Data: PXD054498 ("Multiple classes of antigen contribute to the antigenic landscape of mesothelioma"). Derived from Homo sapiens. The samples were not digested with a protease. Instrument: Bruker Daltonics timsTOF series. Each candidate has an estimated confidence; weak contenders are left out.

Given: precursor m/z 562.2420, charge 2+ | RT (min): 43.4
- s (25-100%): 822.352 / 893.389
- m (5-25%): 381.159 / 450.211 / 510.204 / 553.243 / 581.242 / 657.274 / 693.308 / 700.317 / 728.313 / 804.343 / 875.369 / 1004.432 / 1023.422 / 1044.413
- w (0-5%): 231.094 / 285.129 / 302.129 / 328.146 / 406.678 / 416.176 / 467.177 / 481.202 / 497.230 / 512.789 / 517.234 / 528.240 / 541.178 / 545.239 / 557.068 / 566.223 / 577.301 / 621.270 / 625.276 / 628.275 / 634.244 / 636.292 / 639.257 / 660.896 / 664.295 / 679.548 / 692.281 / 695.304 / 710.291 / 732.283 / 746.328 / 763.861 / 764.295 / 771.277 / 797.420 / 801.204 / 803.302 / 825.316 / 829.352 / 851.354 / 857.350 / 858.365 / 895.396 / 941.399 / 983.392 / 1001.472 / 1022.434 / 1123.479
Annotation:
mz,ion
893.389,y7+
822.352,y6+
693.308,y5+
450.211,y3+
553.243,p-H2O++
804.343,y6-H2O+
381.159,int(GWH)
875.369,y7-H2O+
1004.432,y8-H2O+
510.204,int(EGWH)
636.292,y4+
285.129,int(HF)
1022.434,y8+
302.129,b3+
231.094,b2+
1123.479,p+
528.240,int(GWHF)
Best hit: TEAEGWHFF, probability 0.99
Chemical formula: C54H66N12O15 | Theoretical neutral mass: 1122.4771 Da | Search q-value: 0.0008 | Taxon: Homo sapiens | Neutral mass: 1122.469 Da | Residues whose order the peaks leave open: H7-F9